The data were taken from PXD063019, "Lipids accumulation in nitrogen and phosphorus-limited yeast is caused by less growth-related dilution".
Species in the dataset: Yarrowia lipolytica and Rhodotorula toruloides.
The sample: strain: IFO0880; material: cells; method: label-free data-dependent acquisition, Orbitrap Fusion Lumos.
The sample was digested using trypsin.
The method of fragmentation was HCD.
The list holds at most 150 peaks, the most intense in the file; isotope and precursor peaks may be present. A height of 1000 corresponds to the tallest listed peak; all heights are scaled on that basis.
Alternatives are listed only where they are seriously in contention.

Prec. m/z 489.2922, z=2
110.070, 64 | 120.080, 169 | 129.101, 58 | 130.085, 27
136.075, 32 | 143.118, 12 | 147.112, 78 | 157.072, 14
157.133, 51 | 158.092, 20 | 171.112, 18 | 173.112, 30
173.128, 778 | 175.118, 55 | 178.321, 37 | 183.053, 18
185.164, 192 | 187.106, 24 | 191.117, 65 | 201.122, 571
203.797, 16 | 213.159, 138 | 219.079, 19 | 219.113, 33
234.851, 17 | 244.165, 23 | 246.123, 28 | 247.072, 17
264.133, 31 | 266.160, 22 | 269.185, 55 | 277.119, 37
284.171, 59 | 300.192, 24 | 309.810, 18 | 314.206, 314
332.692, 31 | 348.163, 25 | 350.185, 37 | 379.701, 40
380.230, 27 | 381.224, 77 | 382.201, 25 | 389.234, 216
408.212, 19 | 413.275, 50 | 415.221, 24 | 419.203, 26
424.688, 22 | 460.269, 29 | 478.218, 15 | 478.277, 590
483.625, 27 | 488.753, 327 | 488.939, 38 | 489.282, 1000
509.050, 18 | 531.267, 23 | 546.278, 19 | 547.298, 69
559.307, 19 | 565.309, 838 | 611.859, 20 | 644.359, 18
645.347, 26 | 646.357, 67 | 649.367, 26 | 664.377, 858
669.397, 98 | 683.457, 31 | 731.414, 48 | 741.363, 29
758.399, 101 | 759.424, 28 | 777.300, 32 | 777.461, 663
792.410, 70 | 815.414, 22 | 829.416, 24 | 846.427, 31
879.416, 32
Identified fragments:
mz,ion
147.11,y1
284.17,y2
381.22,y3
478.28,y4
565.31,y5
664.38,y6
332.69,y6++
777.46,y7
389.23,y7++
201.12,b2
314.21,b3
413.28,b4
129.10,y1-H2O
130.09,y1-NH3
266.16,y2-H2O
460.27,y4-H2O
547.30,y5-H2O
380.23,y7-H2O++
173.13,a2
185.16,internal IV-CO
187.11,internal VS
213.16,internal IV
300.19,internal IVS
419.20,internal SPPH
110.07,H immonium
Candidates:
1. SLIVSPPHK, 0.99
Calculated monoisotopic mass: 976.5706 Da
Share of listed intensity explained: 65%
Bonds covered: 7 of 8
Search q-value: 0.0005
Neutral mass: 976.570 Da
Residues whose order the peaks leave open: S1-L2